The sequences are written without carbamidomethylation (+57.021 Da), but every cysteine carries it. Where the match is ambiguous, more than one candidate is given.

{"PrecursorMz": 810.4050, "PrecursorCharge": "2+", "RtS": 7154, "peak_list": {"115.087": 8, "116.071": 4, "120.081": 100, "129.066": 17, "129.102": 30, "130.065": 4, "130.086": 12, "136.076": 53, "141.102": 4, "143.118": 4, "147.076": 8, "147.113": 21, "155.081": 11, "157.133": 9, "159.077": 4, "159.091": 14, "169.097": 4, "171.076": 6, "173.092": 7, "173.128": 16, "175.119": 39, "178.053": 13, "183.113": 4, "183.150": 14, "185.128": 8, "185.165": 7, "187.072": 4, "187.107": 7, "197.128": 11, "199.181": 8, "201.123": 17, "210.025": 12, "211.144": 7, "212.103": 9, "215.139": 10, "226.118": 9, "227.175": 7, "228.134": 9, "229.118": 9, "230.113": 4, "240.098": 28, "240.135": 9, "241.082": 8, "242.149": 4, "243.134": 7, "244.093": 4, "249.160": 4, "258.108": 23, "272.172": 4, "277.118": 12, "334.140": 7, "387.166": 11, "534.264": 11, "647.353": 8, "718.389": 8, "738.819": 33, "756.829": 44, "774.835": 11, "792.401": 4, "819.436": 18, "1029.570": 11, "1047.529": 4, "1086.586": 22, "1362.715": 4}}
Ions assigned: immonium F = 120.08, y1-H2O = 129.10, b2-H2O = 240.10, b2 = 258.11, y11 = 1086.59, y1 = 147.11, y8 = 819.44, immonium W = 159.09, y1-NH3 = 130.09, y10 = 1029.57, y5 = 534.26, b3-H2O = 387.17, y7 = 718.39, y6 = 647.35, b2-NH3 = 241.08, FEG internal = 334.14, y13 = 1362.72, a2 = 230.11
Rank 1: EQFEGPITALSGGWK (confident)
Mass error: -2.3 ppm
Intensity explained: 40%
Bonds covered: 8 of 14
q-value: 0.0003
Observed mass: 1618.795 Da
Order taken from the database: E1-Q2, F3-E4, P6-I7, S11-W14

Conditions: Experimental condition: material: archaeological vase residue (pulverized pottery); extract: SDS digest with trypsin (S-Trap). The proteins had been digested by trypsin. For these measurements the instrument was Q Exactive Plus and fragmentation was done by HCD.